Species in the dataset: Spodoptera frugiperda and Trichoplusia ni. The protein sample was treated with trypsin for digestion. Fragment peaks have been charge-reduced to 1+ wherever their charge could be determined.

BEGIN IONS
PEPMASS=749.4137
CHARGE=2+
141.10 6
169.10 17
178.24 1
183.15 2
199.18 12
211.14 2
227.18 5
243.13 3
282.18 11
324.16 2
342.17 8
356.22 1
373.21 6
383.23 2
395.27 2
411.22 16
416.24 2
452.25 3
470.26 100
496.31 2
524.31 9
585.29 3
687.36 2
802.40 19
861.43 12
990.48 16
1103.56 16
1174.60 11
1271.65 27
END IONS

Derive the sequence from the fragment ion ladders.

The neutral mass is 1496.813 Da for the 2+ precursor at m/z 749.4137.

Reading the y ions from the C-terminus, with water plus a proton (19.018) as the start:
y ion 373.21: +354.19 = a stretch of undetermined residues
y ion 470.26: +97.05 = P
y ion 585.29: +115.03 = D
y ion 861.43: +276.14 = a gap (could be L/I + Y, in either order)
y ion 990.48: +129.05 = E
y ion 1103.56: +113.08 = L/I
y ion 1174.60: +71.04 = A
y ion 1271.65: +97.05 = P
Remaining mass between the last y ion and MH+: 226.17 = tentatively L/I + L/I

b ladder from the N-terminus, baseline proton = 1.007:
b2 227.18: +226.17 = tentatively L/I + L/I
b4 395.27: +168.09 = a gap (could be A + P, in either order)

Together the steps give {226.17}PALE{276.14}DP{354.19}, with each open stretch written as its mass. Leu and Ile weigh the same, so both are written L.

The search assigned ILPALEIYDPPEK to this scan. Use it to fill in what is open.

226.17 Da is IL, whose residues add up to 226.168.
276.14 Da is IY, whose residues add up to 276.147.
354.19 Da is PEK, whose residues add up to 354.190.
Peptide mass: 1496.813 Da (calculated).

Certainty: secure
Fragment matches:
m/z 141.10: internal-PA-CO
m/z 169.10: internal-PA
m/z 183.15: internal-LP-CO
m/z 199.18: a2
m/z 211.14: internal-LP
m/z 227.18: b2
m/z 243.13: internal-LE
m/z 282.18: internal-LPA
m/z 324.16: internal-PPE
m/z 356.22: internal-LEI
m/z 373.21: y3
m/z 395.27: b4
m/z 411.22: internal-PALE
m/z 452.25: y4-H2O
m/z 470.26: y4
m/z 524.31: internal-PALEI
m/z 585.29: y5
m/z 861.43: y7
m/z 990.48: y8
m/z 1103.56: y9
m/z 1174.60: y10
m/z 1271.65: y11